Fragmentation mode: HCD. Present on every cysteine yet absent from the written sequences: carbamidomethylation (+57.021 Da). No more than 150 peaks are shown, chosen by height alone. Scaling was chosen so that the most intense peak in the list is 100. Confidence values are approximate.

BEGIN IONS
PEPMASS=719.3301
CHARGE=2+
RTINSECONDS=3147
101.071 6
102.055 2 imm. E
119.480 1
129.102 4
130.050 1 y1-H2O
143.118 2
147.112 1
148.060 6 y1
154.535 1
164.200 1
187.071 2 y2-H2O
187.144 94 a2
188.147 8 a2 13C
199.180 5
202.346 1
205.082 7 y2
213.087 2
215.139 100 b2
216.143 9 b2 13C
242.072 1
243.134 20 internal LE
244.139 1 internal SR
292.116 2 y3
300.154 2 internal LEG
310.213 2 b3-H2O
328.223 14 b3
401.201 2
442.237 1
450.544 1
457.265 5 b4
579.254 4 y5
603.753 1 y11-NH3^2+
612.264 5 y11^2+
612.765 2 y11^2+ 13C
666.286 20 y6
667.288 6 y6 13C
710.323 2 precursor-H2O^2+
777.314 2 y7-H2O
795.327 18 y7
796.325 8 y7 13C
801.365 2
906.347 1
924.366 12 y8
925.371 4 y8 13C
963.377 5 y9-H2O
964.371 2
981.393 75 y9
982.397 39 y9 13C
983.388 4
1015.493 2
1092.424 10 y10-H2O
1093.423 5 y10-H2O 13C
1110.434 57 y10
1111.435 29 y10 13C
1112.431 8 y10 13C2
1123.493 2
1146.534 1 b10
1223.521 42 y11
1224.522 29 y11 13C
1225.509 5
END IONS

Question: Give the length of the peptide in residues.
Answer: It has 13 residues.

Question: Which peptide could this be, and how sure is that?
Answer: TLLEGEESRMSGE
Confidence: 99%

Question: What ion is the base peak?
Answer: The peak at m/z 215.139 is b2: the first 2 residues (TL), charge 1+.

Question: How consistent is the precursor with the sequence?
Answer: That is an error of +0.2 ppm, since the calculated m/z is 719.3299.

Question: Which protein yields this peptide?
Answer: Keratin, type II cytoskeletal 1 (KRT1, P04264), residues 484 to 496.

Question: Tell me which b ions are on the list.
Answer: b2, b3, b4 and b10.